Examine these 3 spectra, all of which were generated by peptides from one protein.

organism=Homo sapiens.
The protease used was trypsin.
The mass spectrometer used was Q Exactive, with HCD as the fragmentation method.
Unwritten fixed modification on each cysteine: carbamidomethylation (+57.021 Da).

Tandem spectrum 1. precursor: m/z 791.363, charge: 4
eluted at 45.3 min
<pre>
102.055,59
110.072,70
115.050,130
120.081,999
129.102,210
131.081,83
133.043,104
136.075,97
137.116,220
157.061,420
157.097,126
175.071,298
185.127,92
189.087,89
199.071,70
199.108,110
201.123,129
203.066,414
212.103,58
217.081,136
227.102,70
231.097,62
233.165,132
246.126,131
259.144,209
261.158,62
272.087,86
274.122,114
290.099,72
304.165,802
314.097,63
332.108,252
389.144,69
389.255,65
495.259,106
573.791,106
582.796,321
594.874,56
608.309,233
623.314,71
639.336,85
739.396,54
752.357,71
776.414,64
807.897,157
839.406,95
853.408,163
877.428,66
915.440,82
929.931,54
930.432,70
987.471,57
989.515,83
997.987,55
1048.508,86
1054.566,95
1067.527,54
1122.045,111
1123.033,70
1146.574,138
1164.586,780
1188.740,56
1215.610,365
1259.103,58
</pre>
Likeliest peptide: SDSEDICLFTK[+8.0142]DEPNSTPEK[+8.0142]TEQFYR[+10.0083]
ID confidence: confident, 99%
Runners-up: n/a
Annotation:
m/z 102.055: Imm-E
m/z 120.081: Imm-F
m/z 133.043: Imm-C(cam)
m/z 136.075: Imm-Y
m/z 175.071: a2
m/z 185.127: y1
m/z 203.066: b2
m/z 272.087: b3-H2O
m/z 290.099: b3
m/z 314.097: internal DSE-H2O
m/z 332.108: internal DSE
m/z 495.259: y3
m/z 608.309: y9++
m/z 623.314: y4
m/z 752.357: y5
m/z 807.897: y13++
m/z 839.406: y20+++
m/z 853.408: y6
m/z 915.440: y22+++
m/z 929.931: y15++
m/z 930.432: y15++ isotope
m/z 987.471: y24+++
m/z 989.515: y7
m/z 997.987: y16++
m/z 1048.508: y17++
m/z 1122.045: y18++
m/z 1215.610: y9

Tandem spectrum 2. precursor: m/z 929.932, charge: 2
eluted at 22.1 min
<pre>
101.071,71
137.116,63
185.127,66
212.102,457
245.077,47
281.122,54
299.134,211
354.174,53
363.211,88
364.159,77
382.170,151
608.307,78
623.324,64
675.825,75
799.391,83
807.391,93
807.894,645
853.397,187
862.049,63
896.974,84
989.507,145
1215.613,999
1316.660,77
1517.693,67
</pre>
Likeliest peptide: DEPNSTPEK[+8.0142]TEQFYR[+10.0083]
ID confidence: confident, 99%
Runners-up: n/a
Annotation:
m/z 101.071: Imm-Q
m/z 185.127: y1
m/z 212.102: internal PN
m/z 245.077: b2
m/z 281.122: internal PNS-H2O
m/z 299.134: internal PNS
m/z 363.211: internal PEK[+8.0142]
m/z 608.307: y9++
m/z 623.324: y4
m/z 799.391: y13-NH3++
m/z 807.894: y13++
m/z 853.397: y6
m/z 989.507: y7
m/z 1215.613: y9
m/z 1316.660: y10

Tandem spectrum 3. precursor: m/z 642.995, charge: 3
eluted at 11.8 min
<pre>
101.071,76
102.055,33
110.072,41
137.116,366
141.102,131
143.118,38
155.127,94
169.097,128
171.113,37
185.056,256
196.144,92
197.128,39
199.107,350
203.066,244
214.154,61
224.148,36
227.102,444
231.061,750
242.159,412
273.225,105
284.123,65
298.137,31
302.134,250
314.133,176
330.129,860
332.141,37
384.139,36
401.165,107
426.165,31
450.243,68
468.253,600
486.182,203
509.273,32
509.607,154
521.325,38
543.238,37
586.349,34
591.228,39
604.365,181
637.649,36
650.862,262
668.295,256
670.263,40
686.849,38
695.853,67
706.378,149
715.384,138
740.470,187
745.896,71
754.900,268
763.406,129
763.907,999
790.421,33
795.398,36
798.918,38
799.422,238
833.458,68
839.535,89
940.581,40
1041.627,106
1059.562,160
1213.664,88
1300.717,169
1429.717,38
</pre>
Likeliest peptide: DDVAPESGDTTVK[+8.0142]K[+8.0142]PESK[+8.0142]
ID confidence: confident, 99%
Runners-up: n/a
Annotation:
m/z 102.055: Imm-E
m/z 137.116: y1-H2O
m/z 141.102: internal AP-CO
m/z 143.118: internal VA-CO
m/z 155.127: y1
m/z 169.097: internal AP
m/z 171.113: internal VA
m/z 199.107: internal PE-CO
m/z 203.066: a2
m/z 224.148: y2-H2O
m/z 227.102: internal PE
m/z 231.061: b2
m/z 242.159: y2
m/z 273.225: internal K[+8.0142]K[+8.0142]
m/z 298.137: internal APE
m/z 302.134: a3
m/z 314.133: internal PES
m/z 330.129: b3
m/z 401.165: b4
m/z 450.243: y4-H2O
m/z 468.253: y4
m/z 486.182: internal PESGD
m/z 521.325: y9++
m/z 586.349: y5-H2O
m/z 604.365: y5
m/z 650.862: y12++
m/z 706.378: y13-H2O++
m/z 715.384: y13++
m/z 740.470: y6
m/z 754.900: y14-H2O++
m/z 763.907: y14++
m/z 790.421: y15-H2O++
m/z 799.422: y15++
m/z 839.535: y7
m/z 940.581: y8
m/z 1041.627: y9
m/z 1213.664: y11
m/z 1300.717: y12

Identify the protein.
Ribosomal L1 domain-containing protein 1 (RSL1D1, O76021).

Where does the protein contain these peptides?
SDSEDICLFTKDEPNSTPEKTEQFYR (90-115), DEPNSTPEKTEQFYR (101-115), DDVAPESGDTTVKKPESK (319-336).

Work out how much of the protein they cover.
44 of 490 residues; coverage 9%.